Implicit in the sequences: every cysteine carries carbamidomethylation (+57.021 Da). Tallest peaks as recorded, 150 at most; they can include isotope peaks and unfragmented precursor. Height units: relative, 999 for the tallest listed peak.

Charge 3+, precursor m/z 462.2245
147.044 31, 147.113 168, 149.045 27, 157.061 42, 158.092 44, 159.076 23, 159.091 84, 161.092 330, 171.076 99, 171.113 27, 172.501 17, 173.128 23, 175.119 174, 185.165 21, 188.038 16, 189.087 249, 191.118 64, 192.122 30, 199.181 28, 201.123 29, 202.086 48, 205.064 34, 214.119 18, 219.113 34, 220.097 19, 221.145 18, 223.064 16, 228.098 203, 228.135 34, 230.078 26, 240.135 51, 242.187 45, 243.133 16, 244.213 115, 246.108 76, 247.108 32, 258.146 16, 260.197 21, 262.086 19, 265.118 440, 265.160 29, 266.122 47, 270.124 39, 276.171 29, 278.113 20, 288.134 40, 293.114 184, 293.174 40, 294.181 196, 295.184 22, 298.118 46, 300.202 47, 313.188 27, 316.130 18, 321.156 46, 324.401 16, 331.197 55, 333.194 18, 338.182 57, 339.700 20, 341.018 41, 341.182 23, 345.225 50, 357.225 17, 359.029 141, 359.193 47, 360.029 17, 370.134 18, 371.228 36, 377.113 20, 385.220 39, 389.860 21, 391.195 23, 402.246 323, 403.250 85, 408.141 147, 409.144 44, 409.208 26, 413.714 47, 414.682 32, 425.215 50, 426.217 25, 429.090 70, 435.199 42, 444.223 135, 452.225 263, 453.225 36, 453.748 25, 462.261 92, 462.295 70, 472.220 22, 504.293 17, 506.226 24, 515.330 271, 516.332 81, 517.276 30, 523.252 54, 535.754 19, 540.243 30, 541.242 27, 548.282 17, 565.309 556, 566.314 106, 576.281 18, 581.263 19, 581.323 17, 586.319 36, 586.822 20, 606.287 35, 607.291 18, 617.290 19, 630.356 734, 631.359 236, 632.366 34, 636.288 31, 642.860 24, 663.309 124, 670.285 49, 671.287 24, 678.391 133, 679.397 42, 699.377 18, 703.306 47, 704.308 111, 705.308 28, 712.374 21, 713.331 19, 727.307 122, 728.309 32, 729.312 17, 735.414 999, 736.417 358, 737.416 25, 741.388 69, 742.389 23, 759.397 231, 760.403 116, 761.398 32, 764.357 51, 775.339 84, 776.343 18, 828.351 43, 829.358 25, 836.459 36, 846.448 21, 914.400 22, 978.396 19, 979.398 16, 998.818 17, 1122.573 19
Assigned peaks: 147.113 y1 +K, 294.181 y2 +F, 409.208 y3 +D, 523.252 y4 +N, 670.285 y5 +M[Oxidation], 727.307 y6 +G, 828.351 y7 +T, 414.682 y7 2+, 636.288 y10 2+ +KEW, 242.187 b2 +LK, 371.228 b3 +E, 276.171 y2-H2O, 391.195 y3-H2O, 506.226 y4-NH3, 606.287 y5-CH4SO, 663.309 y6-CH4SO, 764.357 y7-CH4SO, 159.091 imm. W, 295.184 y2 M+1, 607.291 y5-CH4SO M+1, 671.287 y5 M+1, 728.309 y6 M+1, 729.312 y6 M+2, 829.358 y7 M+1
Suggested sequence: LKEWTGM[Oxidation]NDFK [probable, 90%]
Modifications: oxidation on M7
Molecular formula: C62H93N15O19S
Error: +1.7 ppm
Explained intensity: 12%
Bonds covered: 10 of 10
Protein: TLDc domain-containing protein (EHI_161900, C4M6N3)
Protein positions: 94-104
Protein's organism: Entamoeba histolytica
Precursor neutral mass: 1383.652 Da
Stretches of unproven order: none
Probably co-isolated: STGLINYR [z=2] - 175.119 y1, 189.087 b2, 246.108 b3, 338.182 y2, 359.193 b4, 452.225 y3, 565.309 y4, 586.319 b6, 678.391 y5, 735.414 y6, 836.459 y7

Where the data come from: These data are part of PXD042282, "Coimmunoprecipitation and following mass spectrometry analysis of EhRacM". In terms of species, the sample is from Entamoeba histolytica HM-1:IMSS. Sample details: strain: HM-1:IMSS; material: trophozoites; genotype: empty vector (pEhEx-HA mock); treatment: DSP crosslinking; medium: BIS medium; extract: anti-HA co-immunoprecipitation eluate. Digestion protease: trypsin. Analysis was carried out on Orbitrap Fusion Lumos.